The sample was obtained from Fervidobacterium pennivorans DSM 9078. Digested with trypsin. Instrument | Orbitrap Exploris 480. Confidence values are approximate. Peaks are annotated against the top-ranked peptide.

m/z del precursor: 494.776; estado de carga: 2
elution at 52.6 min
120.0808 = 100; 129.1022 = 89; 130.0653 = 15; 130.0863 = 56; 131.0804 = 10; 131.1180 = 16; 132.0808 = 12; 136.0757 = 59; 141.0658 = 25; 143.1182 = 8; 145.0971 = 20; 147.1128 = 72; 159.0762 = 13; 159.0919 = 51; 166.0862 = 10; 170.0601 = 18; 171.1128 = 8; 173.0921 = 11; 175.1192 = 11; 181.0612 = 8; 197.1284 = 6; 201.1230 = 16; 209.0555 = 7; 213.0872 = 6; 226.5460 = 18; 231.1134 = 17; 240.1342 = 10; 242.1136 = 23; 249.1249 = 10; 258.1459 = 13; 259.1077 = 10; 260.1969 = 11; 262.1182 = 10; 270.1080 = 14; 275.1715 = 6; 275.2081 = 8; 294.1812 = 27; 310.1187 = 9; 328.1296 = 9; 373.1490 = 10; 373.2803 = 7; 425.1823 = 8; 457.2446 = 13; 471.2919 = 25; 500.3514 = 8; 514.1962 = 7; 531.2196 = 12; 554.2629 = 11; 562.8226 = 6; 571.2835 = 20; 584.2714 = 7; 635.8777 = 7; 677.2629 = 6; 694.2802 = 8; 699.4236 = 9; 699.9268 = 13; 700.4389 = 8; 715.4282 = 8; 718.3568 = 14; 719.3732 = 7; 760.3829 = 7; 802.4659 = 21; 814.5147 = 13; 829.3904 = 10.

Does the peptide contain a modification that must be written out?
No, nothing to report.

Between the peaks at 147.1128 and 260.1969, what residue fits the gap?
The distance between the peaks is 113.0841, which fits the residue mass of leucine or isoleucine (L/I), 113.0841.

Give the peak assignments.
y1 (147.1128) | y2 (260.1969) | y3 (373.2803) | y6 (715.4282) | y7 (802.4659) | y1-H2O (129.1022) | y1-NH3 (130.0863) | W immonium (159.0919)

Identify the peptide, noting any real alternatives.
WSQDVILK
Match confidence: 99%

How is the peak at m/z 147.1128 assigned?
The signal at m/z 147.1128 corresponds to y1, namely the last residue (K), charge 1+.

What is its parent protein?
Oxidoreductase, aryl-alcohol dehydrogenase like protein (Ferpe_1197, H9UCP2), residues 224 to 231.

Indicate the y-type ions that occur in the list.
y1, y2, y3, y6 and y7.

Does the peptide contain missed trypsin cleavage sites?
None were missed.